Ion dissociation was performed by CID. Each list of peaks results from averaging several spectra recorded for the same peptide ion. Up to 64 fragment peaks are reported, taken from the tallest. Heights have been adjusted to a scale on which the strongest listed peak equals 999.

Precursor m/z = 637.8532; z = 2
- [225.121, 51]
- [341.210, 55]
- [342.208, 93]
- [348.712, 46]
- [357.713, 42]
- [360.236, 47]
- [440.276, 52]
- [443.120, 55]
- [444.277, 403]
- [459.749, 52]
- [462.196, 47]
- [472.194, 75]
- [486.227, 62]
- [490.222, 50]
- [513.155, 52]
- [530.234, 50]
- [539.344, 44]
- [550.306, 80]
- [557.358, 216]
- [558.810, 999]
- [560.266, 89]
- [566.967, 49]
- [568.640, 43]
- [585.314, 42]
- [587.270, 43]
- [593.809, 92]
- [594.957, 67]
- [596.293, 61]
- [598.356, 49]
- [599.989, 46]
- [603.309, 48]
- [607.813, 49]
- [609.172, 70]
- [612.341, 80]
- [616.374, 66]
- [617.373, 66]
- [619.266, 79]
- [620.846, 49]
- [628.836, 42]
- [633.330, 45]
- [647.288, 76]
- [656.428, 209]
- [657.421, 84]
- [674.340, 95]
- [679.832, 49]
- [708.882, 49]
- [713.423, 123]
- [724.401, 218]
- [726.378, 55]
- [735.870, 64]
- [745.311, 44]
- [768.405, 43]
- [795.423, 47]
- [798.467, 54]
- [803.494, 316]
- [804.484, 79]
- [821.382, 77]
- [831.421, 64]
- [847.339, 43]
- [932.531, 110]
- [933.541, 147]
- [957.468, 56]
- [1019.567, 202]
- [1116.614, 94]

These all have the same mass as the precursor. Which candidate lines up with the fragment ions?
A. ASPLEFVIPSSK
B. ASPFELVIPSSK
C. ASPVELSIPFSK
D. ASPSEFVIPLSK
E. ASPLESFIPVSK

D.

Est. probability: 99%
Peak identities: 558.810 y10^2, 444.277 y4, 803.494 y7, 557.358 y5, 656.428 y6, 1019.567 y9, 932.531 y8, 1116.614 y10, 593.809 y11-NH3^2, 560.266 internal PSEFV, 657.421 y6 iso1, 550.306 y10-NH3^2, 804.484 y7 iso1, 619.266 b6, 472.194 b5, 831.421 b8, 539.344 y5-H2O, 628.836 precursor-H2O^2